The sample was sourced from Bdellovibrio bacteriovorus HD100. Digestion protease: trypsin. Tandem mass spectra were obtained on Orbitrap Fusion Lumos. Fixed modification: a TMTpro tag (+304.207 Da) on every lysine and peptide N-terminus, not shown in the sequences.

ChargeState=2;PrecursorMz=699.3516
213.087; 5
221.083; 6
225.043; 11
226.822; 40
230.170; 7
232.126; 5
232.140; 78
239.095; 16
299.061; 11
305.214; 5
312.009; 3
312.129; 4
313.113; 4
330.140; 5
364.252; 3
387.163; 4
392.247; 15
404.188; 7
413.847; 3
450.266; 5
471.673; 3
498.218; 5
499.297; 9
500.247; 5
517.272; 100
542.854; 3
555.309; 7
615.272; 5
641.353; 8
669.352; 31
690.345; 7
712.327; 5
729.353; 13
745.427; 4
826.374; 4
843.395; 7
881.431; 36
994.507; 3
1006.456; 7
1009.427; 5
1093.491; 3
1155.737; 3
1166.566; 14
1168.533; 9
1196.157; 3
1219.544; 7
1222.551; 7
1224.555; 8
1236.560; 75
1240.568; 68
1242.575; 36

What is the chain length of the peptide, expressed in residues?
Number of residues: 10.

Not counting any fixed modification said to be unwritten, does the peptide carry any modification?
Nope.

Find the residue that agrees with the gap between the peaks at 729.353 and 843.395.
The gap is 114.042, which matches asparagine (N), residue mass 114.043.

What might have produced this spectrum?
SYNPDLGDGR
Conf.: secure, 99%

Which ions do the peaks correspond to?
232.140 y2 +GR, 404.188 y4 +GD, 517.272 y5 +L, 729.353 y7 +PD, 843.395 y8 +N, 1006.456 y9 +Y, 392.247 b1 +S, 555.309 b2 +Y, 669.352 b3 +N, 881.431 b5 +PD, 994.507 b6 +L, 1166.566 b8 +GD, 330.140 y3-NH3, 387.163 y4-NH3, 500.247 y5-NH3, 615.272 y6-NH3, 712.327 y7-NH3, 826.374 y8-NH3, 364.252 a1, 641.353 a3, 690.345 p-H2O²⁺, 213.087 int(PD), 498.218 int(PDLGD), 305.214 whole tag

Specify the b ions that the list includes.
b1, b2, b3, b5, b6 and b8.

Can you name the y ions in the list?
y2, y4, y5, y7, y8 and y9.

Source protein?
Protein nucleotidyltransferase YdiU (ydiU, Q6MM45), residues 109 to 118.